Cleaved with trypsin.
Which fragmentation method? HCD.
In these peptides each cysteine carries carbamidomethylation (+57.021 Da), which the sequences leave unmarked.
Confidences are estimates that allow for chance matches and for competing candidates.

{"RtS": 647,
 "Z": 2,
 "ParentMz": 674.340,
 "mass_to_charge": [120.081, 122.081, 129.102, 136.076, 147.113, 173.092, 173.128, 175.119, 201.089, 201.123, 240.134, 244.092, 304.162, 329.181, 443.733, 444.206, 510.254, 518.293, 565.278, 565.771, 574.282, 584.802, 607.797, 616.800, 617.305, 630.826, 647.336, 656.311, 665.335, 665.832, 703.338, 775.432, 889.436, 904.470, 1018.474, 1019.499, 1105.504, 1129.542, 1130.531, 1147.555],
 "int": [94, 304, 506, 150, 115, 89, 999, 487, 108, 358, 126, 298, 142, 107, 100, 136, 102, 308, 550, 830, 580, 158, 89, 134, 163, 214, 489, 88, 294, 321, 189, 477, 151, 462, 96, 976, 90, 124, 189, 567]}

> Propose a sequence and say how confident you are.
SLQDEKETIER (confident)

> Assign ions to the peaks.
173.128 a2
1019.499 y8
565.771 y9-NH3^2
574.282 y9^2
1147.555 y9
565.278 y9-H2O^2
647.336 y5
175.119 y1
775.432 y6
904.470 y7
201.123 b2
665.832 precursor-NH3^2
518.293 y4
244.092 internal QD
665.335 precursor-H2O^2
630.826 y10^2
1130.531 y9-NH3
304.162 y2
444.206 b4
1129.542 y9-H2O
329.181 b3
510.254 y8^2
443.733 y7-H2O^2

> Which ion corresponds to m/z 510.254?
The signal at m/z 510.254 corresponds to y8^2, namely the last 8 residues (DEKETIER), charge 2+.